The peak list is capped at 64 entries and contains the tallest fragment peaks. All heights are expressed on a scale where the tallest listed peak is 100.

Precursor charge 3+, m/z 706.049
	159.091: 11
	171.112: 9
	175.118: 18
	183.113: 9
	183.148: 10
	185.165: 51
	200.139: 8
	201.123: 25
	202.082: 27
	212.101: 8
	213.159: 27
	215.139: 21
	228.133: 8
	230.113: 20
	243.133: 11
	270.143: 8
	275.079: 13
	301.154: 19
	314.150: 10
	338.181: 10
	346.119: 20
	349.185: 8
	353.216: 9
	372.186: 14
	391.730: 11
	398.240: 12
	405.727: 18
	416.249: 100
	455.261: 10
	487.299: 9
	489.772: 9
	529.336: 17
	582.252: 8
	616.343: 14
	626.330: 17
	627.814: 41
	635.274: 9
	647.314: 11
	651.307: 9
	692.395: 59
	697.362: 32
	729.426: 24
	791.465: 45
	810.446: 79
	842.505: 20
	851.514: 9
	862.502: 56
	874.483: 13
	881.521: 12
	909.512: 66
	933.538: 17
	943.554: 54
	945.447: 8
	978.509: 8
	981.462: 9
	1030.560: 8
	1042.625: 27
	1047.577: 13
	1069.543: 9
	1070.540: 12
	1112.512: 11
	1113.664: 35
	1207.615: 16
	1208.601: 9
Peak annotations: 416.249 -> y(4); 529.336 -> y(5) +L; 692.395 -> y(6) +Y; 791.465 -> y(7) +V; 862.502 -> y(8) +A; 933.538 -> y(9) +A; 1047.577 -> y(10) +N; 1207.615 -> y(11) +C(+57.02); 626.330 -> b(6); 697.362 -> b(7) +A; 349.185 -> b(7)^2; 810.446 -> b(8) +L; 405.727 -> b(8)^2; 909.512 -> b(9) +V; 455.261 -> b(9)^2; 1069.543 -> b(10) +C(+57.02); 627.814 -> b(12)^2 +NA; 200.139 -> y(2)-H2O; 201.123 -> y(2)-NH3; 398.240 -> y(4)-H2O; 1030.560 -> y(10)-NH3; 881.521 -> a(9); 171.112 -> int. AV; 185.165 -> int. LV-CO; 213.159 -> int. LV; 270.143 -> int. PTA; 275.079 -> int. C(+57.02)N; 346.119 -> int. C(+57.02)NA; 1070.540 -> b(10) isotope
Top hit: SGRPLDALVC(+57.02)NAAVYLPTAK
Confidence in the match: very high
PTMs: carbamidomethylation on C10
Elemental formula: C93H154N26O28S
Calculated monoisotopic mass: 2115.1147 Da
Intensity explained: 61%
Bonds covered: 11 of 19
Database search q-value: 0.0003
Protein match: NADPH-protochlorophyllide oxidoreductase (LOC104243880, A0A1U7YF67)
Location: 161-180
Residues whose order the peaks leave open: S1-D6, P17-K20

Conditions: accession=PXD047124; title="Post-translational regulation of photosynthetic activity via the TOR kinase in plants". The sample derives from Nicotiana benthamiana. Sample conditions: material: leaf; treatment: biotin labelling; time: 30 min; extract: streptavidin enrichment of biotinylated proteins. The peptides come from proteins digested with trypsin. MS instrument: Q Exactive | fragmentation: HCD.